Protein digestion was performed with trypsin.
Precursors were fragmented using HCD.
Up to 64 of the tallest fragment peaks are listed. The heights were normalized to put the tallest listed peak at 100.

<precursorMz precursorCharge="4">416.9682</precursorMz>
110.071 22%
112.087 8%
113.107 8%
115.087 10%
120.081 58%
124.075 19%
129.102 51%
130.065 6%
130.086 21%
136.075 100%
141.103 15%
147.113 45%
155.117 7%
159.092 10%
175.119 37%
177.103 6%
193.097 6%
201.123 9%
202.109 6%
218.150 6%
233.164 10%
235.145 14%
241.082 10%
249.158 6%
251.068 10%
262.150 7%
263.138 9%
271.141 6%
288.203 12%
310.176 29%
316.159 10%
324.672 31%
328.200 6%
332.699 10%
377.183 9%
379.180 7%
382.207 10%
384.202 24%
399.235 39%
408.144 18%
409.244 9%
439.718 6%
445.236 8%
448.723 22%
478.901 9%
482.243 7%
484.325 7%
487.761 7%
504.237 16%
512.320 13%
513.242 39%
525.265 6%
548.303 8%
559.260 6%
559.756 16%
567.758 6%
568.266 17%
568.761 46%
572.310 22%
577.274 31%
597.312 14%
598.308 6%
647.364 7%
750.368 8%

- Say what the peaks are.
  [(175.119, "y1+ +R"), (332.699, "y5++"), (384.202, "y6++ +C"), (448.723, "y7++ +E"), (513.242, "y8++ +E"), (577.274, "y9++ +Q"), (328.200, "b3+ +KAQ"), (399.235, "b4+ +A"), (512.320, "b5+ +L"), (647.364, "y5-NH3+"), (750.368, "y6-NH3+"), (439.718, "y7-H2O++"), (504.237, "y8-H2O++"), (568.266, "y9-H2O++"), (568.761, "y9-NH3++"), (382.207, "b4-NH3+"), (484.325, "a5+"), (271.141, "int(AQA)"), (112.087, "Imm-R-NH3"), (136.075, "Imm-Y")]

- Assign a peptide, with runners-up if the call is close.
  KAQALQEECGYLRR, probability 0.99